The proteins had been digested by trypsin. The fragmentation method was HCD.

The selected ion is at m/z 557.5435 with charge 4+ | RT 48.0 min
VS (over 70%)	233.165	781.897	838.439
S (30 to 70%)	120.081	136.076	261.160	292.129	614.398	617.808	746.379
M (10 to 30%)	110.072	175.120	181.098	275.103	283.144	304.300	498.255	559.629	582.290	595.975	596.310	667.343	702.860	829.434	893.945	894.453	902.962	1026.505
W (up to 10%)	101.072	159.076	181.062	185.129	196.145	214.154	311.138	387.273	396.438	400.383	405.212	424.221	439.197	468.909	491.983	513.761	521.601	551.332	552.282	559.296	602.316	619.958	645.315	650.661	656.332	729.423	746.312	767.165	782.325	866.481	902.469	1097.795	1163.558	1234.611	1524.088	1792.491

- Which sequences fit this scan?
  LFYQIASAVAHC(cam)HDGGLVLR (near certain, 99%)

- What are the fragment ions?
  y(1) = 175.12; y(3) = 387.27; y(6) = 614.40; y(7) = 729.42; y(8) = 866.48; y(9) = 1026.51; y(9)++ = 513.76; y(10) = 1163.56; y(10)++ = 582.29; y(11) = 1234.61; y(11)++ = 617.81; y(12)++ = 667.34; y(13)++ = 702.86; y(13)+++ = 468.91; y(14)++ = 746.38; y(15)++ = 781.90; y(15)+++ = 521.60; y(16)++ = 838.44; y(16)+++ = 559.30; y(17)++ = 902.47; y(18)+++ = 656.33; b(2) = 261.16; b(3) = 424.22; b(4) = 552.28; y(16)-H2O++ = 829.43; y(17)-NH3++ = 893.95; a(2) = 233.17; int AS = 159.08; int IA = 185.13; int FY-CO = 283.14; int YQ = 292.13; int FY = 311.14; int YQI = 405.21; int FYQ = 439.20; imm. Q = 101.07; imm. H = 110.07; imm. F = 120.08; imm. Y = 136.08; y(17)-NH3++ isotope = 894.45

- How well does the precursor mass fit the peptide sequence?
  Using the theoretical m/z of 557.5415, one obtains an error of +3.6 ppm.

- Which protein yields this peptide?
  Tribbles homolog 2 (TRIB2, Q92519), residues 155 to 174.

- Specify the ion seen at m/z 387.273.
  The identity of the m/z 387.273 peak is y(3): the last 3 residues (VLR), charge 1+.